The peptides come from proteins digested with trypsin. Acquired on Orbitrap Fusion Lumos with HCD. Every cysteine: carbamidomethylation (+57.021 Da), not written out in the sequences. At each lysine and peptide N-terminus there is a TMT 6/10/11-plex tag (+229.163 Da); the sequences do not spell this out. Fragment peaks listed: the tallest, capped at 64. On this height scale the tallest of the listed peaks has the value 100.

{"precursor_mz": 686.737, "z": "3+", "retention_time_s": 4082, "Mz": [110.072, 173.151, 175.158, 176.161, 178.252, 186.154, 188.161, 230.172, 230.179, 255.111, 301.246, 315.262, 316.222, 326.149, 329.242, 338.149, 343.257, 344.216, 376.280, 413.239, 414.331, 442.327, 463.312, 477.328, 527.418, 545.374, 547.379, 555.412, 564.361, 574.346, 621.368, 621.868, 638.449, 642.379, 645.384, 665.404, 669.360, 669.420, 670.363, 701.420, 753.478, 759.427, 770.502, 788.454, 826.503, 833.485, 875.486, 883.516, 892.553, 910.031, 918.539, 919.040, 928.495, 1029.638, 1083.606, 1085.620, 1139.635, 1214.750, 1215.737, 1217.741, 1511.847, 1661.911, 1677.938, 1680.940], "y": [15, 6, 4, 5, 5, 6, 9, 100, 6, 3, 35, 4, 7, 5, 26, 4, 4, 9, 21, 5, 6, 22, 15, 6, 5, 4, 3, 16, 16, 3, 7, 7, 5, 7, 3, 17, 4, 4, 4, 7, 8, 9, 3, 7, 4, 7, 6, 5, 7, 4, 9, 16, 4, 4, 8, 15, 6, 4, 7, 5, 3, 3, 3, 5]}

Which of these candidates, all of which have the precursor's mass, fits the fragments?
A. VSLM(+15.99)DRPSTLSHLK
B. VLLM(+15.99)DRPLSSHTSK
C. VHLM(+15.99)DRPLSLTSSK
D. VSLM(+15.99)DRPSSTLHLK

B: VLLM(+15.99)DRPLSSHTSK.

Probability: 99%
Peak labels:
H immonium 110.07
cleaved tag 230.17
a1 301.25
int(SHT) 326.15
b1 329.24
y1 376.28
a2 414.33
b2 442.33
y2 463.31
a3 527.42
b3 555.41
y3 564.36
y9^2+ 621.37
y9^2+ iso1 621.87
b4-CH4SO 638.45
p-CH4SO^3+ 665.40
y10-NH3^2+ 670.36
y4 701.42
b5-CH4SO 753.48
y5 788.45
y6 875.49
y8 1085.62